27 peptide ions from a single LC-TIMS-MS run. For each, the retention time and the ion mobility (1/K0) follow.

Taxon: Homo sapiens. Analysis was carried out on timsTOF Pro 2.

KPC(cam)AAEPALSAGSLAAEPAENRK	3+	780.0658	30.3	1.055
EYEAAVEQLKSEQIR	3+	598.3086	37.5	0.874
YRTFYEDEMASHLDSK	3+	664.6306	36.6	0.909
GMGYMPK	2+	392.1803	21.9	0.736
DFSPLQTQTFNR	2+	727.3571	44.9	0.955
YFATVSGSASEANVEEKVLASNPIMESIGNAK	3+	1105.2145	63.9	1.295
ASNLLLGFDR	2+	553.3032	48.6	0.858
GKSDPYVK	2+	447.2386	2.5	0.780
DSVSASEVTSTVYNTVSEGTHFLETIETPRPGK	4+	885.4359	68.1	1.019
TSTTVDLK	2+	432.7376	17.4	0.770
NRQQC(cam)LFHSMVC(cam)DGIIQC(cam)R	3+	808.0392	42.4	0.939
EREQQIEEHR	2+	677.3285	3.0	0.921
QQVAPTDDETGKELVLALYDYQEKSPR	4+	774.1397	55.8	1.002
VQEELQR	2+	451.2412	14.3	0.777
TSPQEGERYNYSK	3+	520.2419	15.0	0.767
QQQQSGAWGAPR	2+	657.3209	19.3	0.923
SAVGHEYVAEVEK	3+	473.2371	24.3	0.808
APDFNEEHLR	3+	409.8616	24.8	0.718
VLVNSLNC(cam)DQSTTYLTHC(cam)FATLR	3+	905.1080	56.7	1.102
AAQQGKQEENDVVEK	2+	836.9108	12.4	1.046
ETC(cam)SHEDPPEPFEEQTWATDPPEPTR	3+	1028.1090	47.2	0.985
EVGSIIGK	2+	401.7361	24.1	0.742
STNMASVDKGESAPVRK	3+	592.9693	16.9	0.863
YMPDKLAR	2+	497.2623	19.4	0.851
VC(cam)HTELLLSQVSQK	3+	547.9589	35.0	0.832
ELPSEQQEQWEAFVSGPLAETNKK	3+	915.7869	57.6	0.954
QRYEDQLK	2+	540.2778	13.7	0.849